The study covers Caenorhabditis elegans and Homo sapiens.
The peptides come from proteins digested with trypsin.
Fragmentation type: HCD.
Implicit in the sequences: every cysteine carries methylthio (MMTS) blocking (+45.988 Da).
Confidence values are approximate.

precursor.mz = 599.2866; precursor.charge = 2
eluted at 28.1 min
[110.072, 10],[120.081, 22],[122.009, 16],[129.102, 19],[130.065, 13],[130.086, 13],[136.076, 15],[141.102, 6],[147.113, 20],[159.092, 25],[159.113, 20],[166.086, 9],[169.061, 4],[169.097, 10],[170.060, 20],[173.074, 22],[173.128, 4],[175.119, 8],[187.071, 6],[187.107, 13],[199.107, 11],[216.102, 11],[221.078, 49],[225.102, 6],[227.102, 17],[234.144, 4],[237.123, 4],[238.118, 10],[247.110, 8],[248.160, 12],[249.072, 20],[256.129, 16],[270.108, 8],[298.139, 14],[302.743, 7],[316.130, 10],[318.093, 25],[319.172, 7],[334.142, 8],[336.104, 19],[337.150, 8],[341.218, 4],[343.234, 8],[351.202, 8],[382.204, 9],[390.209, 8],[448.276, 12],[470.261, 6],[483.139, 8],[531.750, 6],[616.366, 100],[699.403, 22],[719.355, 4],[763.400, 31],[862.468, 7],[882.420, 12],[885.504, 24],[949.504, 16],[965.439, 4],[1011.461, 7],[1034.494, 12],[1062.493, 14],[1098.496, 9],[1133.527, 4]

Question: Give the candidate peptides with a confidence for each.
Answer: VCSVM(ox)PASITK - 0.99

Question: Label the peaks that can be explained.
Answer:
616.366,y6
221.078,a2
763.400,y7
318.093,b3-H2O
885.504,y9-CH4SO
699.403,y7-CH4SO
249.072,b2
147.113,y1
129.102,y1-H2O
336.104,b3
949.504,y9
256.129,PAS internal
130.086,y1-NH3
248.160,y2
1034.494,y10-CH4SO
448.276,y4
238.118,PAS-H2O internal
316.130,M(ox)PA internal
1098.496,y10
382.204,y7++
343.234,y3-H2O
334.142,SVM(ox) internal
483.139,CSVM(ox) internal
862.468,y8
470.261,PASIT internal

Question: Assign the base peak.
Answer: That's y6 at m/z 616.366, in other words the last 6 residues (PASITK), charge 1+.